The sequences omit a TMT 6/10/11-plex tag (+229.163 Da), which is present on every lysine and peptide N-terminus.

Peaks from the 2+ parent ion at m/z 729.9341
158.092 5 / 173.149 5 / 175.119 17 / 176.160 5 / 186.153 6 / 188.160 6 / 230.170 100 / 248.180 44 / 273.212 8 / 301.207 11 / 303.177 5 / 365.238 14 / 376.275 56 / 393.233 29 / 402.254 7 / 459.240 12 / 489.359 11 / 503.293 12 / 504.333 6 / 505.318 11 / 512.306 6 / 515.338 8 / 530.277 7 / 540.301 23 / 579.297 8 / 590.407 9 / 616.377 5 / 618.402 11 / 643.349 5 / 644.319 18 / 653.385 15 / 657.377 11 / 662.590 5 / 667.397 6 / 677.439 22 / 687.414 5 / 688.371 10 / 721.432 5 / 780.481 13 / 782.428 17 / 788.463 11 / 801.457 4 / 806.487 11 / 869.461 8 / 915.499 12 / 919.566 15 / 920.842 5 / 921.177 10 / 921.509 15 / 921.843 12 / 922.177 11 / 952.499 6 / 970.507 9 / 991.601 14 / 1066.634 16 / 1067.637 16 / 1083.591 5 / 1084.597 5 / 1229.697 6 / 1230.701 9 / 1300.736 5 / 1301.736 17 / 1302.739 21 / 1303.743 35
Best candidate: YFLESTIK (confident)
Modified residues: only the fixed ones; Calculated mass: 1457.8536 Da; Mass error: +0.1 ppm; Explained intensity: 47%; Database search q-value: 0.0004; From protein: Large ribosomal subunit protein mL66 (mRpS18A, Q8IGA1); Position in protein: 147-154; Protein's organism: Drosophila melanogaster
Matched peaks: {"230.170": "intact tag", "365.238": "a1+", "376.275": "y1+", "393.233": "b1+", "489.359": "y2+", "512.306": "a2+", "540.301": "b2+", "590.407": "y3+", "653.385": "b3+", "677.439": "y4+", "782.428": "b4+", "788.463": "y5-H2O+", "806.487": "y5+", "869.461": "b5+", "919.566": "y6+", "952.499": "b6-H2O+", "970.507": "b6+", "1066.634": "y7+", "1067.637": "y7+ 13C", "1083.591": "b7+", "1084.597": "b7+ 13C"}

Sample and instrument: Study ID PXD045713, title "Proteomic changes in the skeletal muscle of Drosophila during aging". Sample from Drosophila melanogaster. The sample: run type: fraction series; strain: w1118; material: thorax (skeletal muscle), male; mixed conditions: age 1 week and 8 weeks; fraction: 8. The proteins had been digested by trypsin. For these measurements the instrument was Orbitrap Fusion and fragmentation was done by HCD.